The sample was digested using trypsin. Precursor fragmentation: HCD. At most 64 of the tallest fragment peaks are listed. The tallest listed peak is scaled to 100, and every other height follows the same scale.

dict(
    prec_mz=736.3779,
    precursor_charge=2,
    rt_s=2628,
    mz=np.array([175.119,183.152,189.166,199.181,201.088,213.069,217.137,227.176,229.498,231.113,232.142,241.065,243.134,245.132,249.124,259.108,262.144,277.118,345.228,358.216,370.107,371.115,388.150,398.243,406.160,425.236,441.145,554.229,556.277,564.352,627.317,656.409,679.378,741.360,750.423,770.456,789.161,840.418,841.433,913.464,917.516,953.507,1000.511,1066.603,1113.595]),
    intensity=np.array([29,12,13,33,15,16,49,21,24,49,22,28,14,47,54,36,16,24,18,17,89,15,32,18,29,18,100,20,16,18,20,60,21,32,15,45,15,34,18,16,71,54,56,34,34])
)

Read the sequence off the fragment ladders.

Taking the precursor at m/z 736.3779 with its charge of 2+, we get a neutral mass of 1470.741 Da.

y ladder from the C-terminus, baseline water + proton = 19.018:
y2 262.144: +243.126 = possibly D + K, or R + S (order not shown)
y4 556.277: +294.133 = tentatively F + F
y5 627.317: +71.040 = A
y6 741.360: +114.043 = N
y7 840.418: +99.058 = V
y8 953.507: +113.089 = L/I
y9 1066.603: +113.096 = L/I
Delta (MH+ - last y): 405.15 = an unresolved gap

Here is the b series, read from the N-terminus and starting from a proton (1.007):
b2 277.118: +276.111 = possibly E + F (order not shown)
b3 406.160: +129.042 = E

From these steps alone: [276.111]ELLVNA[294.133][243.126]. Mass does not tell L from I, so L stands for either.

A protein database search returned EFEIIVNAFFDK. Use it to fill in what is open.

- EF: calculated 276.111, observed 276.111
- FF: calculated 294.137, observed 294.133
- DK: calculated 243.122, observed 243.126
Whole peptide: calculated 1470.739 Da, measured 1470.741.

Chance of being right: 99%
Peak labels:
- a2+, 249.12
- b2-H2O+, 259.11
- y2+, 262.14
- b2+, 277.12
- b3-H2O+, 388.15
- internal IVNA, 398.24
- b3+, 406.16
- y4+, 556.28
- y5+, 627.32
- y6+, 741.36
- y7+, 840.42
- y8+, 953.51
- y9+, 1066.60